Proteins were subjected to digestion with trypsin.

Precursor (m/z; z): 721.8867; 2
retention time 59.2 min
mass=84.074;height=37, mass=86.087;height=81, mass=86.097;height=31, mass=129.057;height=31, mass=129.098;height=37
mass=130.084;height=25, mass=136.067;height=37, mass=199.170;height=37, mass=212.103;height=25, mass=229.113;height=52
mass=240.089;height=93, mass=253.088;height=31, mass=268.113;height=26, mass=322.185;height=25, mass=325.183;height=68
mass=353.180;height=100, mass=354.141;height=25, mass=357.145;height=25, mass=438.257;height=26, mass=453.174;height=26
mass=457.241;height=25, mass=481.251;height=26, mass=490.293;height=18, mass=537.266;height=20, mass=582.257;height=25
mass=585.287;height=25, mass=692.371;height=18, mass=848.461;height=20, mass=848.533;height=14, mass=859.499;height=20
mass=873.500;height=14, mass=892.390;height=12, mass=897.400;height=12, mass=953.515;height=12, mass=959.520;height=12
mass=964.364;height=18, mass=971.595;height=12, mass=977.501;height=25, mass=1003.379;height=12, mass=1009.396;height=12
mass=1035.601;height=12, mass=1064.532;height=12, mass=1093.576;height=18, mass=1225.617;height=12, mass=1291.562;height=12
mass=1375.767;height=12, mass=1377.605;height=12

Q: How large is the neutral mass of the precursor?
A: Mass (neutral) 1441.759 Da, computed as (m/z − 1.00728) × 2.

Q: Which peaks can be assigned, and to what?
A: y4 at 490.293; y6 +SD at 692.371; y8 +GV at 848.461; y9 +E at 977.501; b2 +[Gln->pyro-Glu]-QQ at 240.089; b3 +L at 353.180; y1-NH3 at 130.084; y9-H2O at 959.520; y10-NH3++ at 537.266; a2 at 212.103; a3 at 325.183; imm. L/I at 86.097

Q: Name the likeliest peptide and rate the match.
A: [Gln->pyro-Glu]-QQLIEGVSDLMVK
Probability: 99%

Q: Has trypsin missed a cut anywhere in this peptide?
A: Missed sites: 0.

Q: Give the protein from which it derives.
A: Probable tautomerase HP_0924 (HP_0924, O25581, Helicobacter pylori), residues 21 to 33.

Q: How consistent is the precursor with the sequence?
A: Error in ppm: +7.1 (calculated m/z 721.8816).

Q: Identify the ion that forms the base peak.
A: Peak at m/z 353.180, assigned b3: the first 3 residues (QQL), charge 1+.